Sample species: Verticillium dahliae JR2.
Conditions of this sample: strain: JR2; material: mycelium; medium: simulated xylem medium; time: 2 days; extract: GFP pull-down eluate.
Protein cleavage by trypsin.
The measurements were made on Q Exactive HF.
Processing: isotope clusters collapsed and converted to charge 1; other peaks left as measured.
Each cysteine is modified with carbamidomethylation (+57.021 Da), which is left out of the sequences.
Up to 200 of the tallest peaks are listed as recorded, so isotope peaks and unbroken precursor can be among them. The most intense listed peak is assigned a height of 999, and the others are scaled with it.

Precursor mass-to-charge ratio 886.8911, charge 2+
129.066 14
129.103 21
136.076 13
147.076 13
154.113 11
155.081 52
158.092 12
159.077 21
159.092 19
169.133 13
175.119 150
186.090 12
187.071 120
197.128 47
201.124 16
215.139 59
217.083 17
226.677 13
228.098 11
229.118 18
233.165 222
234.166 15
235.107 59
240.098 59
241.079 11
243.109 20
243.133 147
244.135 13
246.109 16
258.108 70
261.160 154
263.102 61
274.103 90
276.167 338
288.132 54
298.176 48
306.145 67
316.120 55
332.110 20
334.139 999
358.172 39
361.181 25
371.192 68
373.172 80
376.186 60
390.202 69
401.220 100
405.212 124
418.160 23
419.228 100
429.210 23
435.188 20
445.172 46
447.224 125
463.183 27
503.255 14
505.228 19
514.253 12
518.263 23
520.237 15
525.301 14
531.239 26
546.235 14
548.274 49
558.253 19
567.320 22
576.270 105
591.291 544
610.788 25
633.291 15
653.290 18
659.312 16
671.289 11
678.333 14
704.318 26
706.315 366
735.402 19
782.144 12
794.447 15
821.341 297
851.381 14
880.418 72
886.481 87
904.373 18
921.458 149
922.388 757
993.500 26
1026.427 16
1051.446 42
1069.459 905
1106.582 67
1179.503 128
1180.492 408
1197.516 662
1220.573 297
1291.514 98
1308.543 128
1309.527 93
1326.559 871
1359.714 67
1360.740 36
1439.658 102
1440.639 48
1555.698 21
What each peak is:
175.119  y(1) +R
276.167  y(2) +T
405.212  y(3) +E
591.291  y(4) +W
706.315  y(5) +D
821.341  y(6) +D
922.388  y(7) +T
1069.459  y(8) +F
1197.516  y(9) +Q
1326.559  y(10) +E
187.071  b(2) +AD
334.139  b(3) +F
447.224  b(4) +L
576.270  b(5) +E
704.318  b(6) +Q
158.092  y(1)-NH3
904.373  y(7)-H2O
1051.446  y(8)-H2O
1179.503  y(9)-H2O
1180.492  y(9)-NH3
1308.543  y(10)-H2O
1309.527  y(10)-NH3
429.210  b(4)-H2O
558.253  b(5)-H2O
159.077  a(2)
306.145  a(3)
419.228  a(4)
548.274  a(5)
215.139  int(LE-CO)
217.083  int(TD)
233.165  int(FL-CO)
235.107  int(DF-CO)
240.098  int(EQ-H2O)
243.133  int(LE)
258.108  int(EQ)
261.160  int(FL)
263.102  int(DF)
332.110  int(TDD)
371.192  int(LEQ)
376.186  int(DFL)
390.202  int(FLE)
505.228  int(DFLE)
518.263  int(FLEQ)
159.092  imm(W)
234.166  int(FL-CO)+i
244.135  int(LE)+i
Hits:
1) ADFLEQFTDDWETR - 0.99
Modifications: none
Monoisotopic mass: 1771.7689 Da
Precursor mass error: -0.7 ppm
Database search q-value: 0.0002
Measured neutral mass: 1771.768 Da
Stretches of unproven order: A1-D2